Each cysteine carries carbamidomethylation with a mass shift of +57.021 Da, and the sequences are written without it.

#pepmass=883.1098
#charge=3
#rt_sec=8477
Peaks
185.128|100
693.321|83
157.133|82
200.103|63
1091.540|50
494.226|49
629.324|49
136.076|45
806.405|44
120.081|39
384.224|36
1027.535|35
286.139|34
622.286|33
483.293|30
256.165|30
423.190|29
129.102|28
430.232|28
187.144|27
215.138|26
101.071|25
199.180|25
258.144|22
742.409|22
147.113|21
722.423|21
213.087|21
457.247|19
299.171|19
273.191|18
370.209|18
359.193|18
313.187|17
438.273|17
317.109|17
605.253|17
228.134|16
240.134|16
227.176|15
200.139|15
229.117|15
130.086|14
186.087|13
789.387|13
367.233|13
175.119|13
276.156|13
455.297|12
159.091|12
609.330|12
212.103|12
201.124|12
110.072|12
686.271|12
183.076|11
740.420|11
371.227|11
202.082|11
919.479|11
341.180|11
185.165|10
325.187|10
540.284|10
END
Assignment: AIAQVGSISANSDQTIGDLIAQAM[Oxidation]EK, probability 99%
PTMs: oxidation on M24
Precursor error: -3.6 ppm
Explained intensity: 78%
Backbone bonds with an ion: 12 of 25
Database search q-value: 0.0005
Residues whose order the peaks leave open: A1-I2, G6-I16, G17-L19
Marked peaks:
immonium Q: 101.07
y1-H2O: 129.10
y1-NH3: 130.09
y1: 147.11
a2: 157.13
b2: 185.13
internal AN: 186.09
internal TI-CO: 187.14
internal LI-CO: 199.18
internal AQ: 200.10
internal QV-CO: 200.14
internal SI: 201.12
internal NS: 202.08
internal TI: 215.14
internal LI: 227.18
internal QV: 228.13
internal DL: 229.12
b3: 256.17
y2-H2O: 258.14
y2: 276.16
internal IGD: 286.14
internal AQV: 299.17
internal IAQ: 313.19
internal NSD: 317.11
y3-CH4SO: 359.19
b4: 384.22
y3: 423.19
y4-CH4SO: 430.23
a5: 455.30
b5: 483.29
y4: 494.23
y5-NH3: 605.25
b7-H2O: 609.33
y5: 622.29
y6-CH4SO: 629.32
y6: 693.32
b8-H2O: 722.42
y7-CH4SO: 742.41
y7-NH3: 789.39
y7: 806.41
y10-CH4SO: 1027.54
y10: 1091.54

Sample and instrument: The digest was prepared with trypsin. Instrument and fragmentation method: Q Exactive, HCD.